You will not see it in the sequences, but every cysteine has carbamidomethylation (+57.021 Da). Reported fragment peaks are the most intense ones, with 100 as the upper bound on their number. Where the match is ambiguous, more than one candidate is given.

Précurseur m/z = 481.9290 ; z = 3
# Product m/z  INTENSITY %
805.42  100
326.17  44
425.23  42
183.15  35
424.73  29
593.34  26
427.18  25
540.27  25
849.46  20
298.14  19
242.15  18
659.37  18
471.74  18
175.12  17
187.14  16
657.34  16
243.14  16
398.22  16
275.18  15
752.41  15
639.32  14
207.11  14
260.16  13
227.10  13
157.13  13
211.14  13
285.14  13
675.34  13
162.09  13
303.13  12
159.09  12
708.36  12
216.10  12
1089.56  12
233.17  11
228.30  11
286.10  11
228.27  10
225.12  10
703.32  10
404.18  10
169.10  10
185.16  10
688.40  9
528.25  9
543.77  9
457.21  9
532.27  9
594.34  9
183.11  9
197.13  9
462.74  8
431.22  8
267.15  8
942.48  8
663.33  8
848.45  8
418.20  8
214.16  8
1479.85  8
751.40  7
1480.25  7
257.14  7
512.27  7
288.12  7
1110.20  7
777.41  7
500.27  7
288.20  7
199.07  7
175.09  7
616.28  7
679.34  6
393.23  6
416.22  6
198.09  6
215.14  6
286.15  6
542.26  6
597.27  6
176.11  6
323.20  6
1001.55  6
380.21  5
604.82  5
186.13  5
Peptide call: IQIFHPDGTFLR
Certainty: 99%
Chemical formula: C68H102N18O17
Theoretical neutral mass: 1442.7670 Da
Error: -1.3 ppm
Matched intensity: 25%
Bonds covered: 8 of 11
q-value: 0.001
Measured neutral mass: 1442.765 Da
Fragment annotation:
mz,ion
175.12,y1
288.20,y2
593.34,y5
708.36,y6
805.42,y7
942.48,y8
471.74,y8++
1089.56,y9
242.15,b2
462.74,y8-H2O++
657.34,y11-NH3++
225.12,b2-NH3
214.16,a2
398.22,IFH internal

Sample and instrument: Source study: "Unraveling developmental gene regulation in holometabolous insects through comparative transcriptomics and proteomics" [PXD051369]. The sample was obtained from Bombyx mori. Recorded for this sample: material: whole animal; time: pupa, day 3 post-pupation; stage: pupa. Enzyme: trypsin. Fragmentation by HCD; spectra measured on Orbitrap Exploris 480.